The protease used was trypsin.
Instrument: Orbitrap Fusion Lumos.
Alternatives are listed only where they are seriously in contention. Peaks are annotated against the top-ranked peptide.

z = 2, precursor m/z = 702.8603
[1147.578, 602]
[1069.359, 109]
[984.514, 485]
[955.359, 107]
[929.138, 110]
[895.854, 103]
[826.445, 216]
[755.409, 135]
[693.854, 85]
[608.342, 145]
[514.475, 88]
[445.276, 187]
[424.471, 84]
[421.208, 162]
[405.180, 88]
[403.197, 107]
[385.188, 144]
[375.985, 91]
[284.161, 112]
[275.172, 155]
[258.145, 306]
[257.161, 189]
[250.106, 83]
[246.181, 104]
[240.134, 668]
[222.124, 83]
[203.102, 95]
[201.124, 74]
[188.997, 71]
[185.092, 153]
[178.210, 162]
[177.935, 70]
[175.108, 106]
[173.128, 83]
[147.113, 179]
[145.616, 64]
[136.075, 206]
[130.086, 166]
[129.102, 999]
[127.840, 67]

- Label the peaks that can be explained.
  y1 +K	147.113
y2 +Q	275.172
y4 +GI	445.276
y5 +Y	608.342
y6 +F	755.409
y7 +A	826.445
y9 +GT	984.514
y10 +Y	1147.578
b2 +EK	258.145
b3 +Y	421.208
y1-H2O	129.102
y1-NH3	130.086
y2-H2O	257.161
b2-H2O	240.134
b3-H2O	403.197
parent-H2O++	693.854
immonium Y	136.075

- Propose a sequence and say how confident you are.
  EKYGTAFYGIQK
Match confidence: 99%

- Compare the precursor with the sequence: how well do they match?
  By calculation the m/z is 702.8615, which means an error of -1.8 ppm.

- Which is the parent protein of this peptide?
  Amidophosphoribosyltransferase (Fjoh_1130, A5FKV7), residues 25 to 36.

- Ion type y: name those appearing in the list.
  y1, y2, y4, y5, y6, y7, y9 and y10.